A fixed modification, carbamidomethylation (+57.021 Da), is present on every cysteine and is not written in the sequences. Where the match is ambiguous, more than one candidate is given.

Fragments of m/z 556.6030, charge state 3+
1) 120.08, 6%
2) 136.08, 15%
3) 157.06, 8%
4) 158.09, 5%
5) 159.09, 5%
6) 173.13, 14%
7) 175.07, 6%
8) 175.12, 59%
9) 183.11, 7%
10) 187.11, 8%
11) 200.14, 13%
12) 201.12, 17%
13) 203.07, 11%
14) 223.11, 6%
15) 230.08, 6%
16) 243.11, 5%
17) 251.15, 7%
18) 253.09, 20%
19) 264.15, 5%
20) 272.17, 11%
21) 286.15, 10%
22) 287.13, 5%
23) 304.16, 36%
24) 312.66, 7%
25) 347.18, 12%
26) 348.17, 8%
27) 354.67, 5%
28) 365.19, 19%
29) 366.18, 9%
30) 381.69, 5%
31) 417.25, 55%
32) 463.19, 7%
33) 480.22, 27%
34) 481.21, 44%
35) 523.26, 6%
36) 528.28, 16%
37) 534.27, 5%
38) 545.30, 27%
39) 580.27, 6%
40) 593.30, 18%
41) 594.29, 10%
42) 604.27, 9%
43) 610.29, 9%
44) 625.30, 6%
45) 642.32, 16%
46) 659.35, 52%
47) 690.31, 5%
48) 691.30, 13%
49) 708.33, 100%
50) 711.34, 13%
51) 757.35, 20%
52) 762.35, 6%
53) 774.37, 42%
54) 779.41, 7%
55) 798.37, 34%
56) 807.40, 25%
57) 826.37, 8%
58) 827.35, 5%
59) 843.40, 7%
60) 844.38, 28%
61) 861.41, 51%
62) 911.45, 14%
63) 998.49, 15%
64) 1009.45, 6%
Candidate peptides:
1. NLHDLDVSDNQLER - 99%
Modified residues: none
Theoretical neutral mass: 1666.7911 Da
Explained intensity: 77%
Protein match: Vasorin (VASN, Q6EMK4)
Species: Homo sapiens
Matched peaks: 175.12: y1 | 304.16: y2 | 417.25: y3 | 545.30: y4 | 659.35: y5 | 774.37: y6 | 861.41: y7 | 365.19: b3 | 480.22: b4 | 593.30: b5 | 708.33: b6 | 354.67: b6^2+ | 807.40: b7 | 1009.45: b9 | 158.09: y1-NH3 | 286.15: y2-H2O | 287.13: y2-NH3 | 528.28: y4-NH3 | 264.15: y4-H2O^2+ | 642.32: y5-NH3 | 757.35: y6-NH3 | 843.40: y7-H2O | 844.38: y7-NH3 | 347.18: b3-H2O | 348.17: b3-NH3 | 463.19: b4-NH3 | 690.31: b6-H2O | 691.30: b6-NH3 | 200.14: a2 | 779.41: a7 | 175.07: int SD-CO | 187.11: int VS | 203.07: int SD | 230.08: int DN | 243.11: int NQ | 251.15: int LH | 253.09: int HD | 366.18: int LHD | 481.21: int HDLD

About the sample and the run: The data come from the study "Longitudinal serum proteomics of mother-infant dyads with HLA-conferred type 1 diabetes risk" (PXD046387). Sample species: Homo sapiens. Sample conditions: material: cord blood serum; clinical group: HLA-conferred type 1 diabetes risk; time: birth. Enzymatic digestion was performed using trypsin. The measurements used Q Exactive HF as the mass spectrometer and HCD for fragmentation.